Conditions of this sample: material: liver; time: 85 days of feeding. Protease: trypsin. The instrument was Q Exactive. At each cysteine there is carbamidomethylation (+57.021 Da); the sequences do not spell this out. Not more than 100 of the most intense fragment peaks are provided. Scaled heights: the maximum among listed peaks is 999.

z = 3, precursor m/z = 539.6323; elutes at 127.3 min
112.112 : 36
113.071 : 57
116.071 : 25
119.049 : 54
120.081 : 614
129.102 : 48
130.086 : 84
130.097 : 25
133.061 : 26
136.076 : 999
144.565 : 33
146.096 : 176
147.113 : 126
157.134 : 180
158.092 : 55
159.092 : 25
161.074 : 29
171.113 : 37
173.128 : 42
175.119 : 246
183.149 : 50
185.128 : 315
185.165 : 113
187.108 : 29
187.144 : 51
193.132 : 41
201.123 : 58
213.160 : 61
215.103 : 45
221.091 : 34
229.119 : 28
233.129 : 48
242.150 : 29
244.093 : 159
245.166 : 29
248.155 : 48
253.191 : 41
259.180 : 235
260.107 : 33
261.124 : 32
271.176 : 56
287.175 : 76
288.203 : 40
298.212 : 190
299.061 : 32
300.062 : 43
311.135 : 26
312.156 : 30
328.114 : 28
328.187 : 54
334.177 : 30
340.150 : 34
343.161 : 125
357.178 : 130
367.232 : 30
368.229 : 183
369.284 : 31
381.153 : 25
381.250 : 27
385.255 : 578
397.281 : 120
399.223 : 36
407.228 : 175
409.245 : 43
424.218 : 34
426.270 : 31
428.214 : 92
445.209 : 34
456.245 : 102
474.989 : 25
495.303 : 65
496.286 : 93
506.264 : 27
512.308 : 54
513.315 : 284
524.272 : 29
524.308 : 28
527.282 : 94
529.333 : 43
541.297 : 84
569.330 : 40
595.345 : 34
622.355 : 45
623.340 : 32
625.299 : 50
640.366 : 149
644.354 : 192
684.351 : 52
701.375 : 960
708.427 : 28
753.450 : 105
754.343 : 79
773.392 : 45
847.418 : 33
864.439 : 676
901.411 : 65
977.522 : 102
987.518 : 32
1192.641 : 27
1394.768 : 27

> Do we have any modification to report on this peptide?
No.

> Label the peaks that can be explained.
| m/z | ion |
|---|---|
| 175.12 | y1 |
| 288.20 | y2 |
| 385.26 | y3 |
| 193.13 | y3^2 |
| 513.32 | y4 |
| 644.35 | y5 |
| 701.38 | y6 |
| 864.44 | y7 |
| 977.52 | y8 |
| 185.13 | b2 |
| 298.21 | b3 |
| 397.28 | b4 |
| 512.31 | b5 |
| 640.37 | b6 |
| 753.45 | b7 |
| 158.09 | y1-NH3 |
| 271.18 | y2-NH3 |
| 368.23 | y3-NH3 |
| 495.30 | y4-H2O |
| 496.29 | y4-NH3 |
| 684.35 | y6-NH3 |
| 847.42 | y7-NH3 |
| 622.36 | b6-H2O |
| 623.34 | b6-NH3 |
| 157.13 | a2 |
| 369.28 | a4 |
| 185.17 | internal-IV-CO |
| 187.11 | internal-VD-CO |
| 213.16 | internal-IV |
| 215.10 | internal-VD |
| 221.09 | internal-YG |
| 242.15 | internal-QL |
| 244.09 | internal-DQ |
| 260.11 | internal-MQ |
| 328.19 | internal-IVD |
| 334.18 | internal-LYG |
| 343.16 | internal-VDQ |
| 357.18 | internal-DQL |
| 399.22 | internal-AIVD |
| 456.25 | internal-IVDQ |
| 136.08 | immonium Y |

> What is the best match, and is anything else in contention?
{"LAIVDQLYGMQPLR": "confident, 99%"}

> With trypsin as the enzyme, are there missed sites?
None.

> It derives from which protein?
Asparagine synthetase [glutamine-hydrolyzing] (asns, A0A8C4IA93), residues 50 to 63.

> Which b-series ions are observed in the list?
b2, b3, b4, b5, b6 and b7.